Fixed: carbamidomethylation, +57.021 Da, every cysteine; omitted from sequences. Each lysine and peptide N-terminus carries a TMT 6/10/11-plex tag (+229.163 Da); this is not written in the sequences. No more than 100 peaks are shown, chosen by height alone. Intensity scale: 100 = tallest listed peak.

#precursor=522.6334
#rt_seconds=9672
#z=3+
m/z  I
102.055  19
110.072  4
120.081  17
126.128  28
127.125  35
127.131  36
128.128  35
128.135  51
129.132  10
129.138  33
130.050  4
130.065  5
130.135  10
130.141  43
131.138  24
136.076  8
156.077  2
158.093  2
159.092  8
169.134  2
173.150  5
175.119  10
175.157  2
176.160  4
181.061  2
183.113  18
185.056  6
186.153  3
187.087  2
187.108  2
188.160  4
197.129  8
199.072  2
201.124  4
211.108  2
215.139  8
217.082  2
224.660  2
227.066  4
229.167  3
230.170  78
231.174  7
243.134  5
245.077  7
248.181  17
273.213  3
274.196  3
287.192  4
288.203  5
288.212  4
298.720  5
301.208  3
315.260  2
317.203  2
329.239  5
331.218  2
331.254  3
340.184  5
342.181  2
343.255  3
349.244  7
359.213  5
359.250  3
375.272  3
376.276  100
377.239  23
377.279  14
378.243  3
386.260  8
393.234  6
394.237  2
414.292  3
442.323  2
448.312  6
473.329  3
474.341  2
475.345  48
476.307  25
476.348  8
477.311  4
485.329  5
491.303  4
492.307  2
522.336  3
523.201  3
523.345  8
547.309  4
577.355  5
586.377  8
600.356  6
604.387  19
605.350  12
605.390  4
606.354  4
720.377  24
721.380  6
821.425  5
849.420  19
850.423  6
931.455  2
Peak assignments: y1 = 376.276, y2 = 475.345, y3 = 604.387, b1 = 377.239, b2 = 476.307, b3 = 605.350, b4 = 720.377, b5 = 849.420, y1-NH3 = 359.250, y3-H2O = 586.377, a1 = 349.244, a2 = 448.312, a3 = 577.355, a5 = 821.425, internal EL-CO = 215.139, internal ED-CO = 217.082, internal ED-H2O = 227.066, internal EL = 243.134, internal ED = 245.077, Imm-E = 102.055, Imm-F = 120.081, cleaved tag = 230.170, tag reporter = 126.128, tag reporter = 127.125, tag reporter = 127.131, tag reporter = 128.128, tag reporter = 128.135, tag reporter = 129.132, tag reporter = 129.138, tag reporter = 130.135, tag reporter = 130.141, tag reporter = 131.138, cleaved tag M+1 = 231.174, y1 M+1 = 377.279, b1 M+1 = 378.243, y2 M+1 = 476.348, b2 M+1 = 477.311, y3 M+1 = 605.390, b3 M+1 = 606.354, b4 M+1 = 721.380, b5 M+1 = 850.423
Shortlist: {"FVEDELEVK": "confident, 99%"}
PTMs: only the fixed ones
Molecular formula: C66[13C]8H118N12[15N]2O22
Precursor error: +1.9 ppm
From protein: Thioredoxin domain-containing protein (EMIHUDRAFT_210547, R1DZL8)
Residues: 106-114
Stretches of unproven order: none

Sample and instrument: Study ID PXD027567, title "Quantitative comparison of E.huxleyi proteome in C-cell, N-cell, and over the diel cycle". The biological source of the sample is Emiliania huxleyi. Protease: trypsin. Fragmentation was carried out by HCD, with Q Exactive HF as the instrument.